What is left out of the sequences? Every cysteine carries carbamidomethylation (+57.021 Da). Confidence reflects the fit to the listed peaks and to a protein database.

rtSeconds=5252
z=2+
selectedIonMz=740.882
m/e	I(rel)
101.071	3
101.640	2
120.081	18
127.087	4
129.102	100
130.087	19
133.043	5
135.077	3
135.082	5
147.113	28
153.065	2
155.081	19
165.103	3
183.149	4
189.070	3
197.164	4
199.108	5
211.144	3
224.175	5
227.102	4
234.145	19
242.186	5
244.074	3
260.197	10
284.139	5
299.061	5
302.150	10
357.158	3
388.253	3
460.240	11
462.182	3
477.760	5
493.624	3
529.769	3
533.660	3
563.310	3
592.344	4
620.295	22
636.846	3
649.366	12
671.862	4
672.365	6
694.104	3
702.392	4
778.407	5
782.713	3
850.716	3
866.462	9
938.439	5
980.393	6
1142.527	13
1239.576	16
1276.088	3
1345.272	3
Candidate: KIPGFCEGGFQIK (confidence 0.99)
Chemical formula: C68H105N17O18S | Intensity explained: 62% | Backbone bonds with an ion: 9 of 12 | Protein match: Serine incorporator 3 (Serinc3, Q9QZI9) | Position in protein: 67-79 | Observed mass: 1479.749 Da | Residues whose order the peaks leave open: K1-I2, G4-F5, G9-F10
Peaks accounted for: 101.071 -> imm Q | 120.081 -> imm F | 129.102 -> y1-H2O | 130.087 -> y1-NH3 | 133.043 -> imm C(cam) | 147.113 -> y1 | 224.175 -> b2-H2O | 242.186 -> b2 | 260.197 -> y2 | 302.150 -> int(PGF) | 388.253 -> y3 | 462.182 -> int(PGFC) | 592.344 -> y5 | 620.295 -> y11++ | 649.366 -> y6 | 778.407 -> y7 | 938.439 -> y8 | 1142.527 -> y10 | 1239.576 -> y11

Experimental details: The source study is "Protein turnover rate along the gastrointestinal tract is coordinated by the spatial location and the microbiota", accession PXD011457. Organism(s): Mus musculus. Cleaved with trypsin. MS2 fragmentation method: HCD.